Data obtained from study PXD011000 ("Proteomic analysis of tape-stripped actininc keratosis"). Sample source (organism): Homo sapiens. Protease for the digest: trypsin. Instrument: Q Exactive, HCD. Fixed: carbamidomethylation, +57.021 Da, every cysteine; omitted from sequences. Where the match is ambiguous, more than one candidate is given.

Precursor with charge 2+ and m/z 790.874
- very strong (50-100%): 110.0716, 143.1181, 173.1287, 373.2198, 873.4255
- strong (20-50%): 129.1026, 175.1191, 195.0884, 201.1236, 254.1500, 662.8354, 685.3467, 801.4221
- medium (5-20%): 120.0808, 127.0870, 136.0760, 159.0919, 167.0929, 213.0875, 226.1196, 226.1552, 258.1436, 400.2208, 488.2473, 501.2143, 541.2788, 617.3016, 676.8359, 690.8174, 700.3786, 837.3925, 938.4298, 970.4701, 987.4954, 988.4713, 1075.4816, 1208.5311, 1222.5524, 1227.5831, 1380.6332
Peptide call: SIGTFSDPCKDPTR - secure
Modifications: only the fixed ones; Elemental formula: C66H105N19O24S; Calculated mass: 1579.7301 Da; Intensity explained: 38%; Backbone bonds with an ion: 8 of 13; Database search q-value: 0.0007; Observed mass: 1579.733 Da
Marked peaks:
373.2198 → y3
173.1287 → a2
873.4255 → y7
201.1236 → b2
175.1191 → y1
120.0808 → F immonium
1208.5311 → b11
1075.4816 → y9
1222.5524 → y10
690.8174 → y12^2
488.2473 → y4
1380.6332 → y12
258.1436 → b3
501.2143 → int(DPCK)